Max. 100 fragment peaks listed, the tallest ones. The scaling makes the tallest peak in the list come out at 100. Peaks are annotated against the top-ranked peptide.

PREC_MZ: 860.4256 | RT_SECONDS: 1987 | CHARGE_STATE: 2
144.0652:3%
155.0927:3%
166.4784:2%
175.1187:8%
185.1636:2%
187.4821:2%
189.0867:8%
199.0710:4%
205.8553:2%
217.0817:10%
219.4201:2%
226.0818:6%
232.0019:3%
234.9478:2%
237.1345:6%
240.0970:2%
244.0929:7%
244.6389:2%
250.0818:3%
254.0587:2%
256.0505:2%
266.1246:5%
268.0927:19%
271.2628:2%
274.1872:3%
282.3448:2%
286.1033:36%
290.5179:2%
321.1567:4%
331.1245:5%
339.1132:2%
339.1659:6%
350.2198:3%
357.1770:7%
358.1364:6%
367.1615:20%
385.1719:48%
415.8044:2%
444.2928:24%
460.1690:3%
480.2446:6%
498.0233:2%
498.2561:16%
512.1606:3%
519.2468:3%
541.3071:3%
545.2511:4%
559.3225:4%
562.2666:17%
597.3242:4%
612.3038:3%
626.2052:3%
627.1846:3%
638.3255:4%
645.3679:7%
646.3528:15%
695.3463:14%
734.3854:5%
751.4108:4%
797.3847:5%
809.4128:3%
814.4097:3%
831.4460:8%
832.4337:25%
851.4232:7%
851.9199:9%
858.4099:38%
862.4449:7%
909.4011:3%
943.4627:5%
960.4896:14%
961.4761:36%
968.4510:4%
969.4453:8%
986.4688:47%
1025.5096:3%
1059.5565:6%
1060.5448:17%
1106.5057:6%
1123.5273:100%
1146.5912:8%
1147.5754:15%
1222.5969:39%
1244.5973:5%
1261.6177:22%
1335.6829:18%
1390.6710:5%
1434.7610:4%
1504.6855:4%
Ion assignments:
y1 +R	175.1187
y5	638.3255
y6 +G	695.3463
y7 +Y	858.4099
y8 +Q	986.4688
y9 +H	1123.5273
y9(2+)	562.2666
y10 +V	1222.5969
y11 +L	1335.6829
y12 +V	1434.7610
b2 +[Acetyl]-EN	286.1033
b3 +V	385.1719
b4 +L	498.2561
b5 +V	597.3242
b6 +H	734.3854
b7 +Q	862.4449
b8 +Y	1025.5096
y8-H2O	968.4510
y8-NH3	969.4453
y9-NH3	1106.5057
b2-H2O	268.0927
b3-H2O	367.1615
b4-H2O	480.2446
a1	144.0652
a3	357.1770
precursor-H2O(2+)	851.4232
precursor-NH3(2+)	851.9199
internal TS	189.0867
internal VH	237.1345
internal HQ	266.1246
internal LVH	350.2198
Proposed peptide: [Acetyl]-ENVLVHQYGFQTSR (prob. 75%)
Observed mass: 1718.837 Da

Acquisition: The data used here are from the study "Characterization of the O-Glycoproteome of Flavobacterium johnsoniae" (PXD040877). Species sampled: Flavobacterium johnsoniae UW101. The enzyme used for digestion was trypsin. Instrument: Orbitrap Fusion Lumos.